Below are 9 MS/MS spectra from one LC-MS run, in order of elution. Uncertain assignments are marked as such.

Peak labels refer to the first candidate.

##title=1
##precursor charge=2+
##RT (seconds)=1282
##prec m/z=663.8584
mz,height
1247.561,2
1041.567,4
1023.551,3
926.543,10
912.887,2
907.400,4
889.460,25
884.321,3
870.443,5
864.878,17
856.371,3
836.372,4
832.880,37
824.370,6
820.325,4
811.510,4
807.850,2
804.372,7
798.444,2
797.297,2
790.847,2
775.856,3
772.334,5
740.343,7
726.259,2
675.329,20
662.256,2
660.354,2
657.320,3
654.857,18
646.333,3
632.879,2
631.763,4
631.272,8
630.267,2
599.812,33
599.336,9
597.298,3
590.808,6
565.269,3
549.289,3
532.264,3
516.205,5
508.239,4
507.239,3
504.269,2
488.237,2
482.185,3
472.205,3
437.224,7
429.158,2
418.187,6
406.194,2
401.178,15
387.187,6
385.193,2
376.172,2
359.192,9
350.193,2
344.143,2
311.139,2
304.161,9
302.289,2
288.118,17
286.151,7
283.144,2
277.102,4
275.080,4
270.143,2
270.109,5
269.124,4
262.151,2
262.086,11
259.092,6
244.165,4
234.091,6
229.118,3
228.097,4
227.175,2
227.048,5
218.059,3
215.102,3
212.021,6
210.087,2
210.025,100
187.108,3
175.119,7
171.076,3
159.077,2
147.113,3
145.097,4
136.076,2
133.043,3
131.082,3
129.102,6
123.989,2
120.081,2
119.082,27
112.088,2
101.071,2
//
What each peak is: none
Peptide call: unidentified

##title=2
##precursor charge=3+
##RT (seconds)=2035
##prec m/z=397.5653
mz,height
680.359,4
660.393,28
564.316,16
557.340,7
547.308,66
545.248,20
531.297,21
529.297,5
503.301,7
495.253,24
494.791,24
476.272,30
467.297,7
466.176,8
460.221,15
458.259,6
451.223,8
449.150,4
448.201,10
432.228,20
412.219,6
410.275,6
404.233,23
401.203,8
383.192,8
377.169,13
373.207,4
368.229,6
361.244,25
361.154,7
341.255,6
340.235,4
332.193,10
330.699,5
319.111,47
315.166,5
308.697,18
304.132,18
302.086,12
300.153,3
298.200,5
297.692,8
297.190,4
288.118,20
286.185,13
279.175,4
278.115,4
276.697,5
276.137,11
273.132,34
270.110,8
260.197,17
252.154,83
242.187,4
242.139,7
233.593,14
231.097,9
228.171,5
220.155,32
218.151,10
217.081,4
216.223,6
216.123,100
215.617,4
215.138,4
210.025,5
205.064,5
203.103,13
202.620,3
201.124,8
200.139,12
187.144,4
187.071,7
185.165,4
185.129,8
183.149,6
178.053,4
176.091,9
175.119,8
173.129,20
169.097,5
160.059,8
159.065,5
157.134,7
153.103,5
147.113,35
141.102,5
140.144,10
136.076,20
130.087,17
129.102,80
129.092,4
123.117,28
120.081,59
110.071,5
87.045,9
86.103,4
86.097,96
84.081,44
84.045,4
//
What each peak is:
| m/z | ion |
|---|---|
| 84.081 | imm. K-NH3 |
| 86.097 | imm. L/I |
| 129.102 | y1-H2O |
| 130.087 | y1-NH3 |
| 147.113 | y1 |
| 228.171 | b2 |
| 242.187 | y2-H2O |
| 260.197 | y2 |
| 270.110 | ADT-H2O internal |
| 288.118 | ADT internal |
| 300.153 | LAD internal |
| 304.132 | M(ox)GV internal |
| 330.699 | y6²⁺ |
| 361.244 | y3 |
| 368.229 | b4-CH4SO |
| 401.203 | LADT internal |
| 404.233 | a4 |
| 432.228 | b4 |
| 458.259 | y4-H2O |
| 467.297 | b5-CH4SO |
| 476.272 | y4 |
| 503.301 | a5 |
| 529.297 | y5-H2O |
| 531.297 | b5 |
| 547.308 | y5 |
| 660.393 | y6 |
Peptide call: VKM(ox)GVLADTLK
Estimated probability: 99%
Explained intensity: 39%; From protein: 40S ribosomal protein S15a (Esi_0051_0091, D7G3J4)

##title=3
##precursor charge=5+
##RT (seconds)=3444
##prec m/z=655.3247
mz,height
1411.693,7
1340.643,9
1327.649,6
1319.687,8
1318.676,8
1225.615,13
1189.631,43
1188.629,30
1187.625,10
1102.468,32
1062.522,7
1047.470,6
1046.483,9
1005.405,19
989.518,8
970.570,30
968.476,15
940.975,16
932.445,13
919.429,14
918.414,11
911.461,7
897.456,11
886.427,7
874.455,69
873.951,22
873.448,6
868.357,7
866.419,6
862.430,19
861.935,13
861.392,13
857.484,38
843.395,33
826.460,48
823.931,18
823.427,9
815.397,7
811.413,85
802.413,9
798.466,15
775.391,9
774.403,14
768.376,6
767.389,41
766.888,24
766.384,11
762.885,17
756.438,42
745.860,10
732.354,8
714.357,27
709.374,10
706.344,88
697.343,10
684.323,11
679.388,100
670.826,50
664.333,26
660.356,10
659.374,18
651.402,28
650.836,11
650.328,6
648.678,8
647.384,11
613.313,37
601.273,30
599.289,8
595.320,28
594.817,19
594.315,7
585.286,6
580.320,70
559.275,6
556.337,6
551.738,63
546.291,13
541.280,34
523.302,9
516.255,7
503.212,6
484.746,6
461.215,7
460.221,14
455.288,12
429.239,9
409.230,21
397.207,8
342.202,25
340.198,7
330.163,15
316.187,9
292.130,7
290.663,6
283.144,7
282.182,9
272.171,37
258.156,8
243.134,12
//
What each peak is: none
Peptide call: no confident match

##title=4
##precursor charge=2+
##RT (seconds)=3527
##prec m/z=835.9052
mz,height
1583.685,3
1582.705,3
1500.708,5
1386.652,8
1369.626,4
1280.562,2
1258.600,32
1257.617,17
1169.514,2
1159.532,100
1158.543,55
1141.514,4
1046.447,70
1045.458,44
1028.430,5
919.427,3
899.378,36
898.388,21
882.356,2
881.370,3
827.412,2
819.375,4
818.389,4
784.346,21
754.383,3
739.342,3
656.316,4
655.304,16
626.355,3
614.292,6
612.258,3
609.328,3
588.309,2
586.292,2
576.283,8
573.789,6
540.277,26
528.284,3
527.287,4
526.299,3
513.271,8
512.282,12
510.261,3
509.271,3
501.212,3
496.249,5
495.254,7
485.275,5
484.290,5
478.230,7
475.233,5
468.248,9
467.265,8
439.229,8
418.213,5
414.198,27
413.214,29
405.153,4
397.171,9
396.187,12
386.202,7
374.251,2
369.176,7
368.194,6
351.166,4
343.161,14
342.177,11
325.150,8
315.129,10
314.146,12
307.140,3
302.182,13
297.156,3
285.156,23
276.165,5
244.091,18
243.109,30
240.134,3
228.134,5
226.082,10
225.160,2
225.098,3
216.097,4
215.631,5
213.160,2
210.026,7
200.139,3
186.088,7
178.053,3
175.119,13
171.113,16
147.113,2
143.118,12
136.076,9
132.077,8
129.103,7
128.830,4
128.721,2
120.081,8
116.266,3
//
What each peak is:
| m/z | ion |
|---|---|
| 120.081 | imm. F |
| 136.076 | imm. Y |
| 143.118 | a2 |
| 171.113 | b2 |
| 175.119 | y1 |
| 276.165 | y2 |
| 285.156 | b3 |
| 315.129 | ANQ(deam) internal |
| 343.161 | NQ(deam)V internal |
| 386.202 | a4 |
| 396.187 | b4-H2O |
| 397.171 | b4-NH3 |
| 414.198 | b4 |
| 439.229 | y3 |
| 485.275 | a5 |
| 495.254 | b5-H2O |
| 513.271 | b5 |
| 540.277 | y4 |
| 609.328 | b6-NH3 |
| 626.355 | b6 |
| 655.304 | y5 |
| 784.346 | y6 |
| 881.370 | y7-NH3 |
| 898.388 | y7 |
| 1028.430 | y8-NH3 |
| 1045.458 | y8 |
| 1141.514 | y9-NH3 |
| 1158.543 | y9 |
| 1257.617 | y10 |
| 1369.626 | y11-NH3 |
| 1386.652 | y11 |
| 1500.708 | y12 |
Peptide call: VANQ(deam)VLFNEDTYTR
Estimated probability: 98%
Explained intensity: 41%; From protein: 40S ribosomal protein S25 (Esi_0090_0028, D8LTW6)

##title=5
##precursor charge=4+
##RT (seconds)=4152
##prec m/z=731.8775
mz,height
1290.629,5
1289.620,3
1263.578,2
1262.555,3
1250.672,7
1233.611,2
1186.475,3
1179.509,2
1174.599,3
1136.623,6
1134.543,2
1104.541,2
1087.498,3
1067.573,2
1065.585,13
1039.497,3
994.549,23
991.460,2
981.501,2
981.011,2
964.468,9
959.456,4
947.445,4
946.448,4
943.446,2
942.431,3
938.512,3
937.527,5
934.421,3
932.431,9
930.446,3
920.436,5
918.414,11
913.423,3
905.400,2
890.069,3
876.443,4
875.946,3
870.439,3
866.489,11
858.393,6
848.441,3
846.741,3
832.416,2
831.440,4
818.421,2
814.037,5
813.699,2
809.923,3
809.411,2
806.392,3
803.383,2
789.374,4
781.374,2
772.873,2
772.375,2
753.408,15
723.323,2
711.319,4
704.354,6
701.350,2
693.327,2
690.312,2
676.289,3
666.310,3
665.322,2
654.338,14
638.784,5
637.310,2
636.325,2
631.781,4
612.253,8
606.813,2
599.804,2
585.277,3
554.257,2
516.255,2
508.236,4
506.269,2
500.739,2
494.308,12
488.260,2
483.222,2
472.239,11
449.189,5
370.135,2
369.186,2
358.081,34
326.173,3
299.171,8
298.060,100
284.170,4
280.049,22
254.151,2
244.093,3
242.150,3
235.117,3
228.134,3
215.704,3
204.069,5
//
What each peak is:
| m/z | ion |
|---|---|
| 242.150 | GAL internal |
| 284.170 | y2 |
| 299.171 | b3 |
| 326.173 | PLD internal |
| 494.308 | y4 |
| 506.269 | PHLGT internal |
| 508.236 | IC(cam)PH internal |
| 637.310 | y5-NH3 |
| 654.338 | y5 |
| 676.289 | b6-NH3 |
| 753.408 | y6 |
| 772.375 | b15-H2O²⁺ |
| 772.873 | b15-H2O²⁺ 13C |
| 781.374 | b15²⁺ |
| 789.374 | b7-NH3 |
| 806.392 | b7 |
| 809.923 | y16-NH3²⁺ |
| 866.489 | y7 |
| 875.946 | y17²⁺ |
| 876.443 | y17²⁺ 13C |
| 930.446 | b18²⁺ |
| 937.527 | y8 |
| 946.448 | b9-H2O |
| 947.445 | b9-NH3 |
| 964.468 | b9 |
| 981.011 | y19²⁺ |
| 994.549 | y9 |
| 1065.585 | y10 |
| 1136.623 | y11 |
| 1174.599 | b11 |
| 1250.672 | y12 |
| 1289.620 | b12 |
| 1290.629 | b12 13C |
Peptide call: ANIC(cam)PHLGTPLDQGSINAAGALVC(cam)PLHK
Estimated probability: 99%
Explained intensity: 35%; From protein: Ferredoxin component (Esi_0059_0038, D8LQ48)

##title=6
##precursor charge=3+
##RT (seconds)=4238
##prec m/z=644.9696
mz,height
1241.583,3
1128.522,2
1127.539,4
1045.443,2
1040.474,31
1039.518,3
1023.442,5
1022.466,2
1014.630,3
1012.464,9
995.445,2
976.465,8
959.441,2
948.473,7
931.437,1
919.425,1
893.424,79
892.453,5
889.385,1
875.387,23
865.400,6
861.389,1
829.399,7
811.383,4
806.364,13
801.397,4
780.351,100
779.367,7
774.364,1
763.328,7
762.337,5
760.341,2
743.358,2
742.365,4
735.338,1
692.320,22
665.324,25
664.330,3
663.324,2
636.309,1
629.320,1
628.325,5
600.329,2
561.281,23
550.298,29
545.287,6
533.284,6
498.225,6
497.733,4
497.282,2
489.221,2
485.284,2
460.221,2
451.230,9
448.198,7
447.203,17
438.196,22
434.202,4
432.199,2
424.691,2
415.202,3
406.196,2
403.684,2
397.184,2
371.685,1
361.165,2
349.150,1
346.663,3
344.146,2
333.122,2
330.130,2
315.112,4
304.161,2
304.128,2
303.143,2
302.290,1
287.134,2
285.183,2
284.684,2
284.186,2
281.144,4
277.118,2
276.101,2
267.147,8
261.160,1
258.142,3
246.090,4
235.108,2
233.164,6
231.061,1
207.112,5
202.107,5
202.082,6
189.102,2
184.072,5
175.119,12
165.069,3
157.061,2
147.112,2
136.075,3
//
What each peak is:
| m/z | ion |
|---|---|
| 175.119 | y1 |
| 184.072 | NS-H2O internal |
| 202.082 | NS internal |
| 207.112 | SF-CO internal |
| 231.061 | N(deam)D internal |
| 233.164 | FI-CO internal |
| 235.108 | SF internal |
| 246.090 | MN internal |
| 261.160 | FI internal |
| 277.118 | FE internal |
| 281.144 | b5²⁺ |
| 287.134 | y2-NH3 |
| 304.161 | y2 |
| 315.112 | MNS-H2O internal |
| 330.130 | N(deam)DV internal |
| 333.122 | MNS internal |
| 344.146 | IN(deam)D internal |
| 346.663 | b6²⁺ |
| 349.150 | NSF internal |
| 361.165 | b3 |
| 403.684 | b7²⁺ |
| 434.202 | y3-NH3 |
| 438.196 | b8-H2O²⁺ |
| 447.203 | b8²⁺ |
| 448.198 | b4 |
| 451.230 | y3 |
| 497.282 | b5-CH4SO |
| 533.284 | a5 |
| 550.298 | y4 |
| 561.281 | b5 |
| 628.325 | b6-CH4SO |
| 664.330 | a6 |
| 665.324 | y5 |
| 692.320 | b6 |
| 742.365 | b7-CH4SO |
| 743.358 | y12²⁺ |
| 762.337 | y6-H2O |
| 763.328 | y6-NH3 |
| 780.351 | y6 |
| 806.364 | b7 |
| 829.399 | b8-CH4SO |
| 875.387 | b8-H2O |
| 976.465 | b9-CH4SO |
| 1012.464 | a9 |
| 1023.442 | b9-NH3 |
| 1040.474 | b9 |
| 1127.539 | y9 |
| 1241.583 | y10 |
Peptide call: RGM(ox)SIMNSFIN(deam)DVFER
Estimated probability: 98%
Explained intensity: 68%; From protein: Histone H2B (Esi_0037_0094, D7FWI8)

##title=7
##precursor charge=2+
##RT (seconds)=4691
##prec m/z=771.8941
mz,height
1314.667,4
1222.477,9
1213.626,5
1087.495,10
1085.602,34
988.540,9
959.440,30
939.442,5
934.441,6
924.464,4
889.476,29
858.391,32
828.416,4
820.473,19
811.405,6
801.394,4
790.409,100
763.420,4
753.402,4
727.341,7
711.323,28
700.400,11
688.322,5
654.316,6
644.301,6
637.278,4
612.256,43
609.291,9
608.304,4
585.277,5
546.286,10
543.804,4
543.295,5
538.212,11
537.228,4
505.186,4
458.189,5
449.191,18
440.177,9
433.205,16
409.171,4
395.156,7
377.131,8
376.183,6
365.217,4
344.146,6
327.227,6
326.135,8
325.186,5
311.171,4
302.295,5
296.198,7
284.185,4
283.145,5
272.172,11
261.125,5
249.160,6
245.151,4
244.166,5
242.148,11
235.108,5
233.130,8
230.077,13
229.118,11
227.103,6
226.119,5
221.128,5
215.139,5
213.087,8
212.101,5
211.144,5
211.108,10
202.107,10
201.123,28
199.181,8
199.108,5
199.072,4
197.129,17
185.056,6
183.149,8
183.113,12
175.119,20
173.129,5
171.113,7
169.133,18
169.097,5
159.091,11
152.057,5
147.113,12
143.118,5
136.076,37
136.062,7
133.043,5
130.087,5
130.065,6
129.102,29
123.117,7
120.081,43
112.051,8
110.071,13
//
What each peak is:
| m/z | ion |
|---|---|
| 120.081 | imm. F |
| 129.102 | y1-H2O |
| 130.087 | y1-NH3 |
| 147.113 | y1 |
| 201.123 | a2 |
| 211.108 | b2-H2O |
| 229.118 | b2 |
| 230.077 | GGD internal |
| 296.198 | PVV internal |
| 311.171 | NPV internal |
| 326.135 | b3-H2O |
| 344.146 | b3 |
| 376.183 | y4 |
| 433.205 | y5 |
| 440.177 | b4-H2O |
| 458.189 | b4 |
| 537.228 | b5-H2O |
| 538.212 | b5-NH3 |
| 543.295 | y11²⁺ |
| 546.286 | y6 |
| 637.278 | b6-NH3 |
| 654.316 | b6 |
| 790.409 | y8 |
| 889.476 | y9 |
| 988.540 | y10 |
| 1085.602 | y11 |
| 1314.667 | y13 |
Peptide call: EVDNPVVPFLGGGDK
Estimated probability: 99%
Explained intensity: 39%; From protein: Photosystem II 12 kDa extrinsic protein (PSB, D7G9E0)

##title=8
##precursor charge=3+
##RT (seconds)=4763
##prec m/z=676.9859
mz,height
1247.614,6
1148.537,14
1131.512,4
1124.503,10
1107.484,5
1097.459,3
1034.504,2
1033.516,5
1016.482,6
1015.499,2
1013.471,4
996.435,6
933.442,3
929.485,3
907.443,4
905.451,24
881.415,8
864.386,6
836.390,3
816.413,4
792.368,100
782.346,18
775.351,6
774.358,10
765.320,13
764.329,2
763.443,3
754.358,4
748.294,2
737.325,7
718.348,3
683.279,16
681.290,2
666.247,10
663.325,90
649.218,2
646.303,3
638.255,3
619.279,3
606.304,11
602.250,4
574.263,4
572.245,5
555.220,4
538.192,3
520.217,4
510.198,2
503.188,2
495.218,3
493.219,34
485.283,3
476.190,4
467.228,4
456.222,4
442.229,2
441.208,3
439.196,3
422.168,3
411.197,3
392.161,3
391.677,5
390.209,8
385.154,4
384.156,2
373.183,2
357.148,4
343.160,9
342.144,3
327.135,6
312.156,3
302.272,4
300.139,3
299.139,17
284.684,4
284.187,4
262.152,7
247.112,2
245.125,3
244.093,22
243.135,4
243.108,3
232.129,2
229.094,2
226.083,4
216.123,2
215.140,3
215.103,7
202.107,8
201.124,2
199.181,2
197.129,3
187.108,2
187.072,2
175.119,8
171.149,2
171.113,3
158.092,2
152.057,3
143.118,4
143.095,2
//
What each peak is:
| m/z | ion |
|---|---|
| 143.118 | GL-CO internal |
| 158.092 | y1-NH3 |
| 171.113 | GL internal |
| 175.119 | y1 |
| 187.072 | EG internal |
| 187.108 | VD-CO internal |
| 215.103 | VD internal |
| 215.140 | IE-CO internal |
| 229.094 | GGN internal |
| 243.108 | NQ internal |
| 243.135 | IE internal |
| 244.093 | DQ internal |
| 245.125 | y2-NH3 |
| 247.112 | y4²⁺ |
| 262.152 | y2 |
| 299.139 | a2 |
| 327.135 | b2 |
| 343.160 | VDQ internal |
| 373.183 | y3-NH3 |
| 384.156 | b3 |
| 390.209 | y3 |
| 442.229 | QVVD internal |
| 476.190 | y4-NH3 |
| 493.219 | y4 |
| 538.192 | b5-NH3 |
| 555.220 | b5 |
| 606.304 | y5 |
| 646.303 | y6-NH3 |
| 663.325 | y6 |
| 666.247 | b6-NH3 |
| 683.279 | b6 |
| 754.358 | a7 |
| 764.329 | b7-H2O |
| 765.320 | b7-NH3 |
| 774.358 | y7-H2O |
| 782.346 | b7 |
| 792.368 | y7 |
| 864.386 | b8-NH3 |
| 881.415 | b8 |
| 905.451 | y8 |
| 933.442 | y17²⁺ |
| 996.435 | b9 |
| 1015.499 | y9-H2O |
| 1016.482 | y9-NH3 |
| 1033.516 | y9 |
| 1107.484 | b10-NH3 |
| 1124.503 | b10 |
| 1131.512 | y10-NH3 |
| 1148.537 | y10 |
| 1247.614 | y11 |
Peptide call: YYGGNQVVDQIEGLCQSR
Estimated probability: 99%
Explained intensity: 76%; From protein: Serine hydroxymethyltransferase (SHMT2, D8LFD6)

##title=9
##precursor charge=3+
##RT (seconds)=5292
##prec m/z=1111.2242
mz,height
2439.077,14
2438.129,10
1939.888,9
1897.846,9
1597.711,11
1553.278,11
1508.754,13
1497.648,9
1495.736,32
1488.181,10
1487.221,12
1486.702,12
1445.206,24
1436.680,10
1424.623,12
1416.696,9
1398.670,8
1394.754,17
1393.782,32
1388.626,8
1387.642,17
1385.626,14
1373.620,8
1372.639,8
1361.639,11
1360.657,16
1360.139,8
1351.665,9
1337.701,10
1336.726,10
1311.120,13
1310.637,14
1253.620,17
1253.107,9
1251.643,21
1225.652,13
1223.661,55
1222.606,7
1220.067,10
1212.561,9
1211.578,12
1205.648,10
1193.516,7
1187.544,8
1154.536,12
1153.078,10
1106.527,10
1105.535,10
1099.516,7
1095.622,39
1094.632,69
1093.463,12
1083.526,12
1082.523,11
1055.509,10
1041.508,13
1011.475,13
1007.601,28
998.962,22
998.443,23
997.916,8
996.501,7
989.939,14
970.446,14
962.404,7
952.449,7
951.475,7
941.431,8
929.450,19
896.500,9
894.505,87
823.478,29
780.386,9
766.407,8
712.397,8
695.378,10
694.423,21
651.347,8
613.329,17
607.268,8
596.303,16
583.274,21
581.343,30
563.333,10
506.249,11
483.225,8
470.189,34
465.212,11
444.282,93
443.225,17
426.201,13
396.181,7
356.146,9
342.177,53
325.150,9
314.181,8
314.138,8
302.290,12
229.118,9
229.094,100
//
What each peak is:
| m/z | ion |
|---|---|
| 229.094 | b2 |
| 314.181 | a3 |
| 325.150 | b3-NH3 |
| 342.177 | b3 |
| 426.201 | b4-NH3 |
| 443.225 | b4 |
| 444.282 | y4 |
| 483.225 | b5-NH3 |
| 563.333 | y5-H2O |
| 581.343 | y5 |
| 596.303 | b6-NH3 |
| 613.329 | b6 |
| 694.423 | y6 |
| 695.378 | b7-NH3 |
| 712.397 | b7 |
| 780.386 | b14²⁺ |
| 823.478 | y7 |
| 894.505 | y8 |
| 989.939 | b18-NH3²⁺ |
| 998.443 | b18²⁺ |
| 1007.601 | y9 |
| 1094.632 | y10 |
| 1105.535 | parent-NH3³⁺ |
| 1154.536 | b21-NH3²⁺ |
| 1205.648 | y11-H2O |
| 1223.661 | y11 |
| 1253.107 | y22²⁺ |
| 1310.637 | y23²⁺ |
| 1311.120 | b24-NH3²⁺ |
| 1336.726 | y12 |
| 1351.665 | y24-NH3²⁺ |
| 1361.639 | b12-H2O |
| 1393.782 | y13 |
| 1416.696 | y25²⁺ |
| 1436.680 | y26-NH3²⁺ |
| 1445.206 | y26²⁺ |
| 1487.221 | y27-NH3²⁺ |
| 1495.736 | y27²⁺ |
| 2438.129 | b22 |
Peptide call: NNITGLVDYM(ox)KNPT(-h2o)TYDGLESIAEIHPSIK
Estimated probability: 30%
Alternative assignments: NNITGLVDYM(ox)KNPTTYD(-h2o)GLESIAEIHPSIK 25%; NNITGLVDYM(ox)KNPTT(-h2o)YDGLESIAEIHPSIK 15%; NNITGLVD(-h2o)YM(ox)KNPTTYDGLESIAEIHPSIK 15%
Localization is not certain.
From protein: Photosystem II extrinsic protein V (psbV, D1J771)

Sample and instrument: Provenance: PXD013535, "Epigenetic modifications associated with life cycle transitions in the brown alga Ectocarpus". The sample was prepared from Ectocarpus siliculosus. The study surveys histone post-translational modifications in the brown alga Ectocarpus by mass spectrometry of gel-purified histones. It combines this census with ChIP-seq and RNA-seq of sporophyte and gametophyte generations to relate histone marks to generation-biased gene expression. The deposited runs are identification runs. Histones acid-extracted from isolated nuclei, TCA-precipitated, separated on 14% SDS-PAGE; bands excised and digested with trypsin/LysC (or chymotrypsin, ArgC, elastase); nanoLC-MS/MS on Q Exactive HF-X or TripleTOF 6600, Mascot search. The sample: strain: Ec32; material: histones from isolated nuclei; extract: acid-extracted histones, SDS-PAGE gel band, protease digest. The proteins were cleaved with trypsin. Instrument: Q Exactive HF-X, HCD.